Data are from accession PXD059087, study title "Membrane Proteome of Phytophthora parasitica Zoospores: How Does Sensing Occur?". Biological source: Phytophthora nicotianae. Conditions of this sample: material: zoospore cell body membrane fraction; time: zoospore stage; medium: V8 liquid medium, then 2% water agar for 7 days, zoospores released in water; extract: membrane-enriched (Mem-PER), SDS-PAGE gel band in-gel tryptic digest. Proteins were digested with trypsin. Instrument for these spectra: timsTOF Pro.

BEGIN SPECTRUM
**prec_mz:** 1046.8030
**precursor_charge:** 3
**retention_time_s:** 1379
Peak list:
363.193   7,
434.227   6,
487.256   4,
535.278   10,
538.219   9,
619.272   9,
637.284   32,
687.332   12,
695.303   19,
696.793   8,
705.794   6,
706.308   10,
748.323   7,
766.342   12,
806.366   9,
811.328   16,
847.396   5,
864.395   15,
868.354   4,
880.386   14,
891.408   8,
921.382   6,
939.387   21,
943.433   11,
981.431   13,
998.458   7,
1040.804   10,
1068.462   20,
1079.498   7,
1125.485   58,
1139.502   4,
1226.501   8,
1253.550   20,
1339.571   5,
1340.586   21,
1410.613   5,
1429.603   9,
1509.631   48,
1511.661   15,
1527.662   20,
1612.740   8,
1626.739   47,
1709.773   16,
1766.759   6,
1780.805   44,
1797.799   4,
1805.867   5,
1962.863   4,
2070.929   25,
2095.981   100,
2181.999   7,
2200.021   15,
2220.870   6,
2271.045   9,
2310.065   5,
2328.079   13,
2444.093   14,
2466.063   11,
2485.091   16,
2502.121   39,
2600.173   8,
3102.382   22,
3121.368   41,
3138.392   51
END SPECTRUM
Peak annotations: 363.193 y_3 +DTK, 434.227 y_4 +A, 535.278 y_5 +T, 695.303 y_6 +C(cam), 766.342 y_7 +A, 880.386 y_8 +N, 981.431 y_9 +T, 1068.462 y_10 +S, 1125.485 y_11 +G, 1253.550 y_12 +Q, 1340.586 y_13 +S, 706.308 y_14^2+ +A, 806.366 y_16^2+ +VT, 2200.021 y_22, 2271.045 y_23 +A, 2328.079 y_24 +G, 2502.121 y_25 +C(pam), 538.219 b_5, 637.284 b_6 +V, 811.328 b_7 +C(pam), 868.354 b_8 +G, 939.387 b_9 +A, 1226.501 b_12 +GET, 1527.662 b_15 +TTV, 1626.739 b_16 +V, 2070.929 b_21, 2444.093 b_25, 748.323 y_7-18, 847.396 y_17-17^2+, 998.458 y_20-18^2+, 2181.999 y_22-18, 2310.065 y_24-18, 2485.091 y_25-17, 619.272 b_6-18, 921.382 b_9-18, 1509.631 b_15-18, 1709.773 b_17-18, 1780.805 b_18-18, 1040.804 precursor-18^3+, 3138.392 precursor
Matches:
1. TYSDAVC(pam)GAGETTTVVTASQGSTNAC(cam)TADTK (confidence 90%)
Formula: C125H204N36O54S2
Matched intensity: 69%
Bonds covered: 20 of 30
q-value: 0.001
Neutral mass: 3137.387 Da
Residues whose order the peaks leave open: T1-A5, G10-T12, T13-V15, D29-K31